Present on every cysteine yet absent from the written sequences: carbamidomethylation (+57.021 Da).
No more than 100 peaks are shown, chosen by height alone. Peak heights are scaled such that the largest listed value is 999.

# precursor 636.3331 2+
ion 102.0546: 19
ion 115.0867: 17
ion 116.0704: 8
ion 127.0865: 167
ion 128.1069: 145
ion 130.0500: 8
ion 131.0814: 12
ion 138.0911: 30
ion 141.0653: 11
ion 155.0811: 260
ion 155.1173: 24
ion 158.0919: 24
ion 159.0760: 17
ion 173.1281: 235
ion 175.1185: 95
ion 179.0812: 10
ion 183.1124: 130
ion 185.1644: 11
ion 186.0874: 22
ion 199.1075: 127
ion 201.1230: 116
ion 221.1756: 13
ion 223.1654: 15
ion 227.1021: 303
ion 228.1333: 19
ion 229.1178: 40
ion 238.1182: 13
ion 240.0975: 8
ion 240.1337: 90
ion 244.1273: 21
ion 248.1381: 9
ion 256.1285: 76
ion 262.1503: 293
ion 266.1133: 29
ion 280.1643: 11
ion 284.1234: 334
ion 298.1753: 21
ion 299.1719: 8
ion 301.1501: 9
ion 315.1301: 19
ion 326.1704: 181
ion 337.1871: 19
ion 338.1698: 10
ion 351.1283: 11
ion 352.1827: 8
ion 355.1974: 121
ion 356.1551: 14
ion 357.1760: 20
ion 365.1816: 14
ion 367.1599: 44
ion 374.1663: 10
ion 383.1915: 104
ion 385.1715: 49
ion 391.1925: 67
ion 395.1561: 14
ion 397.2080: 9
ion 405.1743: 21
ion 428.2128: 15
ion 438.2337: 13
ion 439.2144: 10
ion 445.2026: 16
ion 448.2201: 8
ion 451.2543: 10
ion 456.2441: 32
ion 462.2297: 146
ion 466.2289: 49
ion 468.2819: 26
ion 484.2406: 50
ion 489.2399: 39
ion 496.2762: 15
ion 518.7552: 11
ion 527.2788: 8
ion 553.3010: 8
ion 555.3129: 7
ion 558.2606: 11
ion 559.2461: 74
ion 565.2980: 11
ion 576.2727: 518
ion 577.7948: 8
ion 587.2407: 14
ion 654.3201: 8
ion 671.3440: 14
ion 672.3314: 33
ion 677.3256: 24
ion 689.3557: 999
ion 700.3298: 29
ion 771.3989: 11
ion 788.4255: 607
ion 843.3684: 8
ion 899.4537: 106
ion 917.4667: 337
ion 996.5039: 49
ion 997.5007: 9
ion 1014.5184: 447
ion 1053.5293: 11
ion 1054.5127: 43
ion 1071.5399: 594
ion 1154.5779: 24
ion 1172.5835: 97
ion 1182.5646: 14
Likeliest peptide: VTGPEVINAESR (confidence 0.99)
Molecular formula: C53H90N16O20
Calculated mass: 1270.6517 Da
Mass error: -0.1 ppm
Intensity explained: 90%
Bond coverage: 11 of 11
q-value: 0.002
Source protein: Ketol-acid reductoisomerase (NADP(+)) (ilvC, Q9HVA2)
Organism: Pseudomonas aeruginosa
Specificity: one end was not made by the enzyme
Stretches of unproven order: none
Fragment assignments: 175.1185 [y1] | 262.1503 [y2] | 391.1925 [y3] | 462.2297 [y4] | 576.2727 [y5] | 689.3557 [y6] | 788.4255 [y7] | 917.4667 [y8] | 1014.5184 [y9] | 1071.5399 [y10] | 1172.5835 [y11] | 201.1230 [b2] | 355.1974 [b4] | 484.2406 [b5] | 158.0919 [y1-NH3] | 374.1663 [y3-NH3] | 445.2026 [y4-NH3] | 558.2606 [y5-H2O] | 559.2461 [y5-NH3] | 671.3440 [y6-H2O] | 672.3314 [y6-NH3] | 771.3989 [y7-NH3] | 899.4537 [y8-H2O] | 996.5039 [y9-H2O] | 1053.5293 [y10-H2O] | 1054.5127 [y10-NH3] | 1154.5779 [y11-H2O] | 577.7948 [y11-H2O^2] | 183.1124 [b2-H2O] | 240.1337 [b3-H2O] | 337.1871 [b4-H2O] | 466.2289 [b5-H2O] | 565.2980 [b6-H2O] | 173.1281 [a2] | 456.2441 [a5] | 127.0865 [int GP-CO] | 131.0814 [int TG-CO] | 141.0653 [int TG-H2O] | 155.0811 [int GP] | 159.0760 [int TG] | 186.0874 [int NA] | 199.1075 [int PE-CO] | 227.1021 [int PE] | 228.1333 [int IN] | 229.1178 [int EV] | 238.1182 [int TGP-H2O] | 256.1285 [int TGP] | 266.1133 [int GPE-H2O] | 284.1234 [int GPE] | 299.1719 [int INA] | 315.1301 [int NAE] | 326.1704 [int PEV] | 383.1915 [int GPEV] | 385.1715 [int TGPE] | 428.2128 [int INAE] | 102.0546 [E immonium] | 997.5007 [y9-H2O+i]

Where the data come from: The sample analysed here came from Pseudomonas aeruginosa PAO1. Sample details: strain: MPAO1; extract: in-gel protease digest. Digestion protease: chymotrypsin. Spectra from Q Exactive HF.